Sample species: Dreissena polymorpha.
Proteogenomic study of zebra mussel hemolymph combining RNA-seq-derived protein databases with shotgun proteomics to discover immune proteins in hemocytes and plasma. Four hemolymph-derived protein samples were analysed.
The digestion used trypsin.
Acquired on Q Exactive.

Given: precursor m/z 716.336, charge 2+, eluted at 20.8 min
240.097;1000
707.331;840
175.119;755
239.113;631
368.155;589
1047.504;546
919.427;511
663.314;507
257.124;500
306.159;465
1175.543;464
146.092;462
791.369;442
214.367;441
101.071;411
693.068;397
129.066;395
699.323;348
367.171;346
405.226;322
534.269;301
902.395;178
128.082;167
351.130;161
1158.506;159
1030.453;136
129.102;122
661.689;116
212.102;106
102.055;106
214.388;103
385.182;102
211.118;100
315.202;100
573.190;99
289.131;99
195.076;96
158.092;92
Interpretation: QQQQQQEEVMR
P(correct): 0.99
Mods: none; Chemical formula: C56H94N20O22S; Calculated monoisotopic mass: 1430.6572 Da; Explained intensity: 69%; Bond coverage: 9 of 10; From protein: GYF domain-containing protein (DPMN_120162, A0A9D4GJW4); Protein positions: 887-897; Order taken from the database: none
Annotation: 175.119 -> y1 | 306.159 -> y2 | 405.226 -> y3 | 534.269 -> y4 | 663.314 -> y5 | 791.369 -> y6 | 919.427 -> y7 | 1175.543 -> y9 | 257.124 -> b2 | 385.182 -> b3 | 158.092 -> y1-NH3 | 289.131 -> y2-NH3 | 902.395 -> y7-NH3 | 1030.453 -> y8-NH3 | 239.113 -> b2-H2O | 240.097 -> b2-NH3 | 367.171 -> b3-H2O | 368.155 -> b3-NH3 | 101.071 -> a1 | 707.331 -> p-H2O(2+) | 102.055 -> imm(E)